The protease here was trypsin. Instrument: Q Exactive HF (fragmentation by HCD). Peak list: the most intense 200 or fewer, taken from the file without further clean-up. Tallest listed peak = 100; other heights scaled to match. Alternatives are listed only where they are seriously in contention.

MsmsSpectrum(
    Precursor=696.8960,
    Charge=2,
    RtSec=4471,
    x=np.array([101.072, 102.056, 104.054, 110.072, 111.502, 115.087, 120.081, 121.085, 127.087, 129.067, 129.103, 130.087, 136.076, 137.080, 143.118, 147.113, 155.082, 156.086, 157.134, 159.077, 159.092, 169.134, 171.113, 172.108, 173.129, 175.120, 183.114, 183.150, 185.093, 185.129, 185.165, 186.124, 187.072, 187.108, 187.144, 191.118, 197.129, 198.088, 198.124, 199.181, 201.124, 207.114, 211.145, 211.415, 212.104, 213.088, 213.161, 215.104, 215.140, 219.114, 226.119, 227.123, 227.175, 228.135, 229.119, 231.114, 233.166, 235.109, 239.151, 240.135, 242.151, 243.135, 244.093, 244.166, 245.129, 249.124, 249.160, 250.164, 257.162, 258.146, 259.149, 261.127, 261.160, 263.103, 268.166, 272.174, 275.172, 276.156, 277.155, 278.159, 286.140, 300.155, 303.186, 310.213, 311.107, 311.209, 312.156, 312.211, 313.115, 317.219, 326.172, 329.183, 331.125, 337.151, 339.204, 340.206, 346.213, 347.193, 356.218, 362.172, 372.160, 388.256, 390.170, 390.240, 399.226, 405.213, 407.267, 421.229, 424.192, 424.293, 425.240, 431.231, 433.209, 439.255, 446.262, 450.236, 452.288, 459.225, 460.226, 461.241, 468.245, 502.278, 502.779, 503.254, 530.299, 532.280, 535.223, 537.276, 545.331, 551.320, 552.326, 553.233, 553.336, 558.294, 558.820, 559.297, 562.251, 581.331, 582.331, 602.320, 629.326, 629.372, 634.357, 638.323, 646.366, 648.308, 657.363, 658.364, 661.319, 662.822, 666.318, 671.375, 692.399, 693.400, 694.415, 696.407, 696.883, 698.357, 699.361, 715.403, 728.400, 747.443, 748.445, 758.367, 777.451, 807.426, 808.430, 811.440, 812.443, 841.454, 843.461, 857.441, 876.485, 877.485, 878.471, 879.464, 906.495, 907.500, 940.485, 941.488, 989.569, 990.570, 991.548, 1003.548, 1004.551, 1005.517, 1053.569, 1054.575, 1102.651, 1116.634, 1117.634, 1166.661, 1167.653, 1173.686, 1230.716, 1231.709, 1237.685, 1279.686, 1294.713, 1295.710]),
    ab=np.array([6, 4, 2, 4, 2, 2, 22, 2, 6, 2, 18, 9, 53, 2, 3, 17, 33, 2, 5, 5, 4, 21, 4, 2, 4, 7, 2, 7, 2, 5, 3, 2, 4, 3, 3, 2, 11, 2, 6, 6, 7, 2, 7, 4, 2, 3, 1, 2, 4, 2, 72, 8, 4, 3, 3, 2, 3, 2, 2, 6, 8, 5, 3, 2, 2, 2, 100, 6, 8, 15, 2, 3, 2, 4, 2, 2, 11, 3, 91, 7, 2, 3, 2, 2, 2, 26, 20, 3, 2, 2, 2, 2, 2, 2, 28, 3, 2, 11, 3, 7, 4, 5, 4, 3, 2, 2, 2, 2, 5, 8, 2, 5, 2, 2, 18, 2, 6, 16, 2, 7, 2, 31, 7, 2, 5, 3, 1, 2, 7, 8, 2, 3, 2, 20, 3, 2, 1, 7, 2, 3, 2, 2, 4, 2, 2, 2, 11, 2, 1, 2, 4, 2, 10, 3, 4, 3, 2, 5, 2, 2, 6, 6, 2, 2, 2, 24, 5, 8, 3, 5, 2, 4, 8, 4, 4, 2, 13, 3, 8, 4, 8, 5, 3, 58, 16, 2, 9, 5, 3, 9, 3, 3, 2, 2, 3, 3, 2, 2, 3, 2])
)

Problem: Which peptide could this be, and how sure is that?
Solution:
* LYLPVDFVVAEK [99%]

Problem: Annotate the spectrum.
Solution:
- y1 +K, 147.113
- y2 +E, 276.156
- y3 +A, 347.193
- y4 +V, 446.262
- y5 +V, 545.331
- y6 +F, 692.399
- y7 +D, 807.426
- y8 +V, 906.495
- y9 +P, 1003.548
- y9 2+, 502.278
- y10 +L, 1116.634
- y10 2+, 558.820
- y11 +Y, 1279.686
- b2 +LY, 277.155
- b3 +L, 390.240
- y1-H2O, 129.103
- y1-NH3, 130.087
- y2-H2O, 258.146
- y3-H2O, 329.183
- a2, 249.160
- int VA-CO, 143.118
- int PV-CO, 169.134
- int VA, 171.113
- int LP-CO, 183.150
- int VD-CO, 187.108
- int PV, 197.129
- int LP, 211.145
- int VD, 215.104
- int DF-CO, 235.109
- int DF, 263.103
- int VAE, 300.155
- int LPV, 310.213
- int PVD, 312.156
- int FVV, 346.213
- int VDF, 362.172
- int VVAE, 399.226
- int LPVD, 425.240
- int PVDF, 459.225
- int VDFV, 461.241
- int PVDFV, 558.294
- int PVDFVV, 657.363
- imm(E), 102.056
- imm(F), 120.081
- imm(Y), 136.076
- imm(F) M+1, 121.085
- imm(Y) M+1, 137.080
- a2 M+1, 250.164
- y2-H2O M+1, 259.149
- b2 M+1, 278.159
- int PVDF M+1, 460.226
- y9 2+ M+1, 502.779
- int PVDFV M+1, 559.297
- int PVDFVV M+1, 658.364
- y6 M+1, 693.400
- y7 M+1, 808.430
- y8 M+1, 907.500
- y9 M+1, 1004.551
- y10 M+1, 1117.634

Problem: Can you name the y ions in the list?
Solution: y1, y2, y3, y4, y5, y6, y7, y8, y9, y10 and y11.

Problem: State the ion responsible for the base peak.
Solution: The annotation at m/z 249.160 is a2, which stands for the first 2 residues (LY), charge 1+, minus CO.

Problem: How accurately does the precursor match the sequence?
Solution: The calculated m/z comes out at 696.8923, for an error of +5.3 ppm.

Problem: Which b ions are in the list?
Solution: b2 and b3.